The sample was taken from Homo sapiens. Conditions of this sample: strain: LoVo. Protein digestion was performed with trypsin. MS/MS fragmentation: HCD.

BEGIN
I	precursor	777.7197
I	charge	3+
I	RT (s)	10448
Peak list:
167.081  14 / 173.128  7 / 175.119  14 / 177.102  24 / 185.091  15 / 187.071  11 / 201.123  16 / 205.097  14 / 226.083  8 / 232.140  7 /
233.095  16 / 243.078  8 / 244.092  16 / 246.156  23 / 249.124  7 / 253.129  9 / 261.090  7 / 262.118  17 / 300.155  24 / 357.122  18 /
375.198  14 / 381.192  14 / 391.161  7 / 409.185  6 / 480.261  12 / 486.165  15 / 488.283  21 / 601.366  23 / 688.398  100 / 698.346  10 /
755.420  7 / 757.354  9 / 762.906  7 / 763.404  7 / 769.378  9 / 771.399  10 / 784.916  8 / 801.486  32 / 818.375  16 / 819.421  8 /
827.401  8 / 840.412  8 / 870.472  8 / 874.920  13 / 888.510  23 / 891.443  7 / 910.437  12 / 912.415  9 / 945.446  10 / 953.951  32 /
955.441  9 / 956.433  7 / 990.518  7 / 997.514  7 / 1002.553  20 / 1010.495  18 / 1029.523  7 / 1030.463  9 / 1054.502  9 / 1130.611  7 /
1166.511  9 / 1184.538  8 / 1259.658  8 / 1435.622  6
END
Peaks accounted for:
| m/z | ion |
|---|---|
| 175.119 | y1 |
| 246.156 | y2 |
| 375.198 | y3 |
| 488.283 | y4 |
| 601.366 | y5 |
| 688.398 | y6 |
| 801.486 | y7 |
| 888.510 | y8 |
| 1002.553 | y9 |
| 1130.611 | y10 |
| 1259.658 | y11 |
| 762.906 | y13++ |
| 391.161 | NEF internal |
| 763.404 | y13++ 13C |
Peptide call: (+43.01)-EMNEFIHKEQNSLSLLEAR
Estimated confidence: 70%
Not ruled out: EMNEFIHK(+43.01)EQNSLSLLEAR (30%)
Measured neutral mass: 2330.137 Da